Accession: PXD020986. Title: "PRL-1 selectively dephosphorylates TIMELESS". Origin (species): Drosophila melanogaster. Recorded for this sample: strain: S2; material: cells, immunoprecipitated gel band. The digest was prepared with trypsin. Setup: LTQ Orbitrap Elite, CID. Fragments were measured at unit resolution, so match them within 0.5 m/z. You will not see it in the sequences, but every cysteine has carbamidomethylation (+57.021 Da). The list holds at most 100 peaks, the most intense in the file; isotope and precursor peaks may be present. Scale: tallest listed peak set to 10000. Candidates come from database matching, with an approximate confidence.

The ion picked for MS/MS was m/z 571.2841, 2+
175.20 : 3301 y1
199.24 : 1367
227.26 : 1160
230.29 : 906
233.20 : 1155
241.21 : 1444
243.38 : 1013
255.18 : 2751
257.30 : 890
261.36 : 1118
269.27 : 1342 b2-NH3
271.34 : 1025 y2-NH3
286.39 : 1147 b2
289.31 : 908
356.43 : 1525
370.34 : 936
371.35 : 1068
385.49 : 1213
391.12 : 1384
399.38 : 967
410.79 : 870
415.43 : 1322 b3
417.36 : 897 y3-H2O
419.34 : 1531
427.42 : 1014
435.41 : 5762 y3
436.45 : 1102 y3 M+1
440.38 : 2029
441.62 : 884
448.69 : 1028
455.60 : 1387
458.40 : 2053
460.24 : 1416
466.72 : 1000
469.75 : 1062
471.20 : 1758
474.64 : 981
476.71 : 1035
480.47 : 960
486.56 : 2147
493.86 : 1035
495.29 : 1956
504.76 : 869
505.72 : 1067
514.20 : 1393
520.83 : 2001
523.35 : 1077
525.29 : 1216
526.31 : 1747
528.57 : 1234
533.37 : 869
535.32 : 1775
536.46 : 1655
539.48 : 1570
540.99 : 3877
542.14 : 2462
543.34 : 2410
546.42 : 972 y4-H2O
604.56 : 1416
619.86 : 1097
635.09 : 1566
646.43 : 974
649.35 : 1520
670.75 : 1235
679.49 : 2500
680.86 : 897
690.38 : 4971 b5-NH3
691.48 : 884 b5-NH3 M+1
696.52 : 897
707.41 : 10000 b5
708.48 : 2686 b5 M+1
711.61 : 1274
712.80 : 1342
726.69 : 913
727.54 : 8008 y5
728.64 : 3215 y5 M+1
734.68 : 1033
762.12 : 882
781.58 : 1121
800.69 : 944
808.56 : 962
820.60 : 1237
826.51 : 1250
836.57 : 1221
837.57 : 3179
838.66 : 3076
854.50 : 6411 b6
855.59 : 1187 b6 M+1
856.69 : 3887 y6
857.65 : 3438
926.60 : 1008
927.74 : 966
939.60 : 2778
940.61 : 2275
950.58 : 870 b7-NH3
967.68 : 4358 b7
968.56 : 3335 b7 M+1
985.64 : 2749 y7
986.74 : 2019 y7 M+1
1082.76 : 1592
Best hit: REEYEFLR (prob. 99%)
Modifications: none | Molecular formula: C51H76N14O16 | Calculated mass: 1140.5564 Da | Matched intensity: 39% | Order not shown by the fragments: Y4-E5